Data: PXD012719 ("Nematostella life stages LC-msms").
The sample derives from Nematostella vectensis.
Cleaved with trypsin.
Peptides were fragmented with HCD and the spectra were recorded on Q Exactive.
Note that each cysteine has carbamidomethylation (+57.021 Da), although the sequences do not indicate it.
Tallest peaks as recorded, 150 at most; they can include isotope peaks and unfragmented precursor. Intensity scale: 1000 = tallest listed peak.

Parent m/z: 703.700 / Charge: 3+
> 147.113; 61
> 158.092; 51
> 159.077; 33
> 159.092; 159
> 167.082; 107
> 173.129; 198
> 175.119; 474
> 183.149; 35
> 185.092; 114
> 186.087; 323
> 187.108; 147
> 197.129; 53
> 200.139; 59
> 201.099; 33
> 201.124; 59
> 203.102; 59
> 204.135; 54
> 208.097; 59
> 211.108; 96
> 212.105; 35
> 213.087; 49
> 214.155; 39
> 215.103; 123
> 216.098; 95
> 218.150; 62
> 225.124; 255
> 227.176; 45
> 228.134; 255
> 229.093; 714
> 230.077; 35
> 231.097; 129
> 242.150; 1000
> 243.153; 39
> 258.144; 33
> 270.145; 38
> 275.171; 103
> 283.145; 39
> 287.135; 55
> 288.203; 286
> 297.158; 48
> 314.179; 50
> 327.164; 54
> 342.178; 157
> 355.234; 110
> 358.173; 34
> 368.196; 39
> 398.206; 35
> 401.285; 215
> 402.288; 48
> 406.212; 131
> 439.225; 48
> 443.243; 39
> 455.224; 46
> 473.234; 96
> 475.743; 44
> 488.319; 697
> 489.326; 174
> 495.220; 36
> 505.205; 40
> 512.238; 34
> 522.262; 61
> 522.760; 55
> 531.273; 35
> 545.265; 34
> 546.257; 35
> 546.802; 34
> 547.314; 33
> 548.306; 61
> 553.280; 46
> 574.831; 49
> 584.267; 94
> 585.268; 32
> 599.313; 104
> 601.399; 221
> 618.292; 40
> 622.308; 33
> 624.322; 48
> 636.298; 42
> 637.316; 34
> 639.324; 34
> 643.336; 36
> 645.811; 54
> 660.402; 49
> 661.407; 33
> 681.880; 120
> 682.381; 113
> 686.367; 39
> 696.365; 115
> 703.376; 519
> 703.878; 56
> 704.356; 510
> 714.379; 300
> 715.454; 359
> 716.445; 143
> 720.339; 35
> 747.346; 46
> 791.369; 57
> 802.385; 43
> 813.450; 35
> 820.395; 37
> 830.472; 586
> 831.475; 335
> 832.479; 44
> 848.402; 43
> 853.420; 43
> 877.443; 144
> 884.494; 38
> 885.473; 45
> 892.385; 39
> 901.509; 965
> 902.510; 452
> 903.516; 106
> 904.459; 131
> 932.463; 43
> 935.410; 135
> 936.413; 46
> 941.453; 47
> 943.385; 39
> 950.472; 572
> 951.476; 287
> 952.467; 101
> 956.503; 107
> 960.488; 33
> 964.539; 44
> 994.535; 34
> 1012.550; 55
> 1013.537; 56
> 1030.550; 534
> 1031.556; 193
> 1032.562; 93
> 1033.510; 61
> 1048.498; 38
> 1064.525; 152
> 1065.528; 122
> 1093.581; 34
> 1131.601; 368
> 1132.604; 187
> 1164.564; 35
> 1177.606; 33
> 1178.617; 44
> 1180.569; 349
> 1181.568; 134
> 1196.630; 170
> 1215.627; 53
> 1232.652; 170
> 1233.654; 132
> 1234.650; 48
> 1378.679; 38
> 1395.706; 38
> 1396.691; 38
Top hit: IQLGSSGAYTTEADNLSIIR (0.99)
Modifications: none | Molecular formula: C90H149N25O33 | Bonds covered: 15 of 19 | Source protein: Uncharacterized protein (NEMVEDRAFT_v1g239950, A7RQD5) | Species: Nematostella vectensis | Order not shown by the fragments: I1-Q2, G4-G7
Marked peaks: 242.150 b2 | 901.509 y8 | 488.319 y4 | 830.472 y7 | 1030.550 y9 | 175.119 y1 | 902.510 y8 13C | 1131.601 y10 | 715.454 y6 | 831.475 y7 13C | 714.379 b8 | 288.203 y2 | 225.124 b2-NH3 | 228.134 int(NL) | 601.399 y5 | 401.285 y3 | 173.129 int(LS-CO) | 1031.556 y9 13C | 1132.604 y10 13C | 489.326 y4 13C | 1232.652 y11 | 877.443 b9 | 1233.654 y11 13C | 231.097 int(TE) | 696.365 b8-H2O | 185.092 int(TT-H2O) | 355.234 b3 | 903.516 y8 13C2 | 216.098 int(SGA) | 1032.562 y9 13C2 | 203.102 int(TT) | 200.139 int(NL-CO) | 201.124 int(LS) | 1013.537 y9-NH3 | 1012.550 y9-H2O | 1215.627 y11-NH3 | 158.092 y1-NH3 | 213.087 int(TE-H2O) | 402.288 y3 13C | 1234.650 y11 13C2 | 227.176 int(II) | 832.479 y7 13C2 | 214.155 a2 | 243.153 b2 13C | 1378.679 y12-NH3 | 1395.706 y12 | 643.336 b7 | 813.450 y7-NH3 | 230.077 int(DN) | 960.488 b10-H2O | 258.144 int(LGS)